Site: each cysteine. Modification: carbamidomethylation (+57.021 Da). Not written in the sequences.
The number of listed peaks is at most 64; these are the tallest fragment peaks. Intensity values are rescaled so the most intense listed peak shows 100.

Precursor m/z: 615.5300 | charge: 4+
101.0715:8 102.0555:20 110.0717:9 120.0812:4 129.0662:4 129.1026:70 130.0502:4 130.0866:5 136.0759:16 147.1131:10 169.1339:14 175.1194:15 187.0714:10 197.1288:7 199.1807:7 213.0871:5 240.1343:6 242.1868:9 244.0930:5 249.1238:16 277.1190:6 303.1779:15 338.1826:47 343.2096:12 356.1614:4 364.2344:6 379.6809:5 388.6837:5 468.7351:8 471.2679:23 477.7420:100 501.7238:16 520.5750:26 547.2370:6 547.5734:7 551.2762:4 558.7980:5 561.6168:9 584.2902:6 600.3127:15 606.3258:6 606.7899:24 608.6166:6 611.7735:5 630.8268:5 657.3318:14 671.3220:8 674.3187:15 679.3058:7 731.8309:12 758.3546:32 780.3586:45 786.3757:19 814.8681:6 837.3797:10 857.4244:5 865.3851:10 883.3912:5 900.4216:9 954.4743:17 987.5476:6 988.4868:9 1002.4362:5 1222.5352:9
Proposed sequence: RSVQEGENPDDGVRGSPPEDYR - 0.90
Theoretical neutral mass: 2458.1109 Da
From protein: RNA-binding protein 34 (RBM34, P42696)
Taxon: Homo sapiens
Observed mass: 2458.091 Da
Residues the ladder does not order: R1-V3, D11-S16, P18-D20
Explained peaks:
- 101.0715: immonium Q
- 102.0555: immonium E
- 136.0759: immonium Y
- 175.1194: y1
- 338.1826: y2
- 343.2096: b3
- 379.6809: y6-H2O++
- 388.6837: y6++
- 471.2679: b4
- 520.5750: y14+++
- 600.3127: b5
- 657.3318: b6
- 674.3187: y12++
- 679.3058: y5
- 731.8309: y13++
- 758.3546: y6-H2O
- 780.3586: y14++
- 786.3757: b7
- 837.3797: y15++
- 883.3912: b8-NH3
- 900.4216: b8

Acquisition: The sample was sourced from Homo sapiens. Sample conditions: strain: K562; material: nuclear fraction; extract: total protein; method: nanoLC-MS/MS Q Exactive Plus, data-dependent. The digestion used trypsin. Fragmentation type: HCD.